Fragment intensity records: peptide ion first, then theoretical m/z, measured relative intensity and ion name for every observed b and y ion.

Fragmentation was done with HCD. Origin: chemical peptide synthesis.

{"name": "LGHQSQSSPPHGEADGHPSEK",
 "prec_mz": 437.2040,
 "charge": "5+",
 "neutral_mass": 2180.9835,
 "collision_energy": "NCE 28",
 "data": [[147.113,8,"y(1)"],[230.624,14,"y(4)++"],[262.135,4,"b(5)++"],[308.172,9,"b(3)"],[326.164,10,"b(6)++"],[327.664,39,"y(6)++"],[363.187,10,"y(3)"],[369.680,6,"b(7)++"],[388.507,7,"y(11)+++"],[420.696,9,"y(8)++"],[420.858,6,"y(12)+++"],[436.230,7,"b(4)"],[453.209,100,"y(13)+++"],[460.240,68,"y(4)"],[482.220,17,"y(14)+++"],[510.231,5,"b(15)+++"],[511.231,12,"y(15)+++"],[513.728,45,"y(10)++"],[523.262,6,"b(5)"],[582.257,19,"y(11)++"],[630.784,26,"y(12)++"],[679.300,48,"b(20)+++"],[679.310,48,"y(13)++"],[766.342,9,"y(15)++"],[793.353,5,"b(16)++"],[1260.560,4,"y(12)"]]}

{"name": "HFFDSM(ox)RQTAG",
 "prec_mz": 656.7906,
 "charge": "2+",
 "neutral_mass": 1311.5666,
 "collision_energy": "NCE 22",
 "data": [[147.076,3,"y(2)"],[285.135,100,"b(2)"],[432.203,13,"b(3)"],[533.232,11,"b(8)++"],[547.230,22,"b(4)"],[583.756,41,"b(9)++"],[588.261,17,"y(10)++"],[619.275,67,"b(10)++"],[766.351,27,"y(7)"],[881.378,17,"y(8)"],[1028.447,90,"y(9)"],[1175.515,22,"y(10)"]]}

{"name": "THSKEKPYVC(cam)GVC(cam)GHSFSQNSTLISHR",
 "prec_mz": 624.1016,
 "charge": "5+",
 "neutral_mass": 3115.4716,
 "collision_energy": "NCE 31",
 "data": [[175.119,22,"y(1)"],[200.109,5,"y(3)++"],[239.114,41,"b(2)"],[256.651,17,"y(4)++"],[312.178,11,"y(2)"],[313.193,11,"y(5)++"],[363.716,5,"y(6)++"],[399.210,80,"y(3)"],[486.251,4,"b(8)++"],[512.294,100,"y(4)"],[516.243,6,"b(13)+++"],[524.262,9,"y(14)+++"],[535.785,8,"b(9)++"],[583.283,7,"b(5)"],[609.947,5,"b(16)+++"],[615.800,17,"b(10)++"],[625.378,70,"y(5)"],[644.311,5,"b(11)++"],[658.970,6,"b(17)+++"],[687.980,24,"b(18)+++"],[726.426,31,"y(6)"],[730.667,20,"b(19)+++"],[768.681,39,"b(20)+++"],[865.905,5,"y(15)++"],[870.901,6,"b(15)++"]]}

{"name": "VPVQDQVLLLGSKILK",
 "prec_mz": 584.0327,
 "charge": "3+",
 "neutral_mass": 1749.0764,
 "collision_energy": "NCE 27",
 "data": [[147.113,12,"y(1)"],[197.128,19,"b(2)"],[260.197,6,"y(2)"],[294.708,1,"y(5)++"],[296.197,4,"b(3)"],[323.218,7,"y(6)++"],[373.281,4,"y(3)"],[379.760,25,"y(7)++"],[424.255,2,"b(4)"],[436.302,17,"y(8)++"],[492.844,9,"y(9)++"],[501.376,2,"y(4)"],[539.282,2,"b(5)"],[542.379,1,"y(10)++"],[588.408,11,"y(5)"],[606.408,3,"y(11)++"],[645.429,100,"y(6)"],[663.921,11,"y(12)++"],[667.341,33,"b(6)"],[689.409,1,"b(13)++"],[727.951,36,"y(13)++"],[745.951,8,"b(14)++"],[758.513,68,"y(7)"],[766.409,62,"b(7)"],[777.485,52,"y(14)++"],[802.493,6,"b(15)++"],[826.011,49,"y(15)++"],[871.598,41,"y(8)"],[879.493,46,"b(8)"],[984.682,10,"y(9)"],[992.578,29,"b(9)"],[1083.750,1,"y(10)"],[1105.662,2,"b(10)"],[1326.836,2,"y(12)"]]}

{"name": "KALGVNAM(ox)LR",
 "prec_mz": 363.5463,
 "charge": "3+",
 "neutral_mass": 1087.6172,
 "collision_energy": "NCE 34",
 "data": [[175.119,100,"y(1)"],[200.139,4,"b(2)"],[253.641,2,"y(4)++"],[288.203,47,"y(2)"],[313.223,5,"b(3)"],[370.245,28,"b(4)"],[388.708,1,"y(7)++"],[435.238,18,"y(3)"],[469.313,12,"b(5)"],[506.276,9,"y(4)"],[583.356,3,"b(6)"],[620.318,4,"y(5)"]]}

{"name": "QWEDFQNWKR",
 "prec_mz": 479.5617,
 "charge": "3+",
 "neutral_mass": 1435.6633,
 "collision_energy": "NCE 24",
 "data": [[175.119,6,"y(1)"],[245.150,2,"y(3)++"],[302.172,6,"y(4)++"],[303.214,5,"y(2)"],[315.145,2,"b(2)"],[366.201,11,"y(5)++"],[439.735,42,"y(6)++"],[489.293,6,"y(3)"],[497.249,75,"y(7)++"],[559.215,1,"b(4)"],[561.770,100,"y(8)++"],[603.336,16,"y(4)"],[654.810,11,"y(9)++"],[706.283,1,"b(5)"],[731.395,7,"y(5)"],[878.463,1,"y(6)"],[993.490,1,"y(7)"]]}

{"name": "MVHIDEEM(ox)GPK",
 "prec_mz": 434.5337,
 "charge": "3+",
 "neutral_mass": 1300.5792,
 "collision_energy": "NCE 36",
 "data": [[147.113,34,"y(1)"],[244.166,78,"y(2)"],[301.187,100,"y(3)"],[363.168,9,"b(6)++"],[368.175,68,"b(3)"],[448.222,31,"y(4)"],[536.242,26,"y(9)++"],[577.265,16,"y(5)"],[596.286,17,"b(5)"],[706.308,12,"y(6)"],[725.329,8,"b(6)"],[821.335,23,"y(7)"],[934.419,15,"y(8)"]]}

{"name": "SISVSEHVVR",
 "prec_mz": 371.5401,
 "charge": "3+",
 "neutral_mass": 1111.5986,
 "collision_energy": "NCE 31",
 "data": [[175.119,19,"y(1)"],[201.123,12,"b(2)"],[255.661,32,"y(4)++"],[274.187,14,"y(2)"],[288.155,1,"b(3)"],[320.182,4,"y(5)++"],[363.698,30,"y(6)++"],[373.256,24,"y(3)"],[413.233,7,"y(7)++"],[456.749,9,"y(8)++"],[510.315,43,"y(4)"],[639.357,15,"y(5)"],[726.389,100,"y(6)"],[825.458,2,"y(7)"],[912.490,1,"y(8)"]]}

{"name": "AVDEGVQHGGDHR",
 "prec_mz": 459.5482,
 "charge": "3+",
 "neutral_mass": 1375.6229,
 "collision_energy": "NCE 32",
 "data": [[171.113,37,"b(2)"],[175.119,39,"y(1)"],[312.178,89,"y(2)"],[339.657,29,"y(6)++"],[481.731,66,"y(9)++"],[541.248,100,"y(5)"],[603.766,78,"y(11)++"],[678.307,50,"y(6)"]]}

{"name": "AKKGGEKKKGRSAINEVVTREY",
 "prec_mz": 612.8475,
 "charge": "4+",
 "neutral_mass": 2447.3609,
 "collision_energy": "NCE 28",
 "data": [[182.081,7,"y(1)"],[200.139,14,"b(2)"],[334.174,5,"y(5)++"],[350.211,2,"b(7)++"],[383.708,2,"y(6)++"],[414.259,8,"b(8)++"],[467.225,2,"y(3)"],[478.306,3,"b(9)++"],[480.632,2,"b(14)+++"],[518.646,7,"b(15)+++"],[561.660,45,"b(16)+++"],[568.273,24,"y(4)"],[571.320,7,"b(6)"],[583.992,5,"y(15)+++"],[594.683,35,"b(17)+++"],[626.690,11,"y(16)+++"],[627.706,8,"b(18)+++"],[628.383,3,"b(12)++"],[667.341,51,"y(5)"],[688.711,2,"y(18)+++"],[699.415,4,"b(7)"],[707.719,29,"y(19)+++"],[713.422,2,"b(20)+++"],[720.444,6,"b(14)++"],[747.389,7,"y(13)++"],[750.417,100,"y(20)+++"],[766.409,10,"y(6)"],[777.465,5,"b(15)++"],[811.436,10,"y(14)++"],[841.987,30,"b(16)++"],[875.484,3,"y(15)++"],[891.521,12,"b(17)++"],[895.452,2,"y(7)"]]}

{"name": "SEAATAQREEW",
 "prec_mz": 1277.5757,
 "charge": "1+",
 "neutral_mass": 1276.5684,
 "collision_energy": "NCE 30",
 "data": [[288.119,12,"b(3)"],[460.204,14,"b(5)"],[531.241,9,"b(6)"],[619.283,20,"y(4)"],[659.299,8,"b(7)"],[747.342,10,"y(5)"],[815.401,33,"b(8)"],[818.379,9,"y(6)"],[944.443,24,"b(9)"],[990.464,8,"y(8)"],[1061.501,100,"y(9)"],[1073.486,79,"b(10)"]]}